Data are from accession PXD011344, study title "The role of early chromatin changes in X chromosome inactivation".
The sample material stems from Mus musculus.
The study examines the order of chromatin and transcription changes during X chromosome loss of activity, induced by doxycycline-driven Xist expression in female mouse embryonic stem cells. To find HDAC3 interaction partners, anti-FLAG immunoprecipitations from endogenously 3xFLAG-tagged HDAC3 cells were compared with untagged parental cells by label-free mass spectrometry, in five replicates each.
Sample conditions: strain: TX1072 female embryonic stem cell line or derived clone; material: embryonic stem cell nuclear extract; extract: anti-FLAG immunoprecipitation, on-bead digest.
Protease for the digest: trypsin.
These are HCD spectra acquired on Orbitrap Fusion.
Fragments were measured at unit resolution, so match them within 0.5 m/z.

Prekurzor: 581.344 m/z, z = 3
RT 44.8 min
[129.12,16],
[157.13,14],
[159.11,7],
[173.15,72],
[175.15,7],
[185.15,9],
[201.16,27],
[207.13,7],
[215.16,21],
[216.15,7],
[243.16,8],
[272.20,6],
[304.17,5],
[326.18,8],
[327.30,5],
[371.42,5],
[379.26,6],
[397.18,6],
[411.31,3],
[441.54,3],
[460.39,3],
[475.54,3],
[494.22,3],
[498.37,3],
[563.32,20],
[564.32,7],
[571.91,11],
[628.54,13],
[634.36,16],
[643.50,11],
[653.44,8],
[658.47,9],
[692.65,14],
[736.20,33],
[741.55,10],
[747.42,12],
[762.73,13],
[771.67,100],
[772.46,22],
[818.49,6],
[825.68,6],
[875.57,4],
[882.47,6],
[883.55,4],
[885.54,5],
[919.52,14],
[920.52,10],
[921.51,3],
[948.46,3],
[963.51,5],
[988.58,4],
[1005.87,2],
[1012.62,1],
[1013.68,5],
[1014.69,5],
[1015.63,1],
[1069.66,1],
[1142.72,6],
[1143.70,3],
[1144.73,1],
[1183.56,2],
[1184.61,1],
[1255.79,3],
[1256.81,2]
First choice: SLASQLEEIKLQVRK
Confidence: almost certain
Alternative assignments: none
Mods: none | Chemical formula: C76H136N22O24 | Share of listed intensity explained: 54% | Cleavages seen: 7 of 14 | Protein match: Leucine zipper protein 1 (Luzp1, Q8R4U7) | Location: 336-350 | Precursor neutral mass: 1741.010 Da | Order taken from the database: S1-L2, E8-K10, L11-K15
Annotated peaks:
mz,ion
129.12,y1-H2O
173.15,a2
201.16,b2
272.20,b3
498.37,y8-H2O++
563.32,y9-H2O++ or y9-NH3++
571.91,y9++
628.54,y10++
643.50,y5
692.65,y11++
736.20,y12++
762.73,y13-H2O++
771.67,y6 or y13++
1013.68,y8
1142.72,y9
1143.70,y9 13C
1255.79,y10
1256.81,y10 13C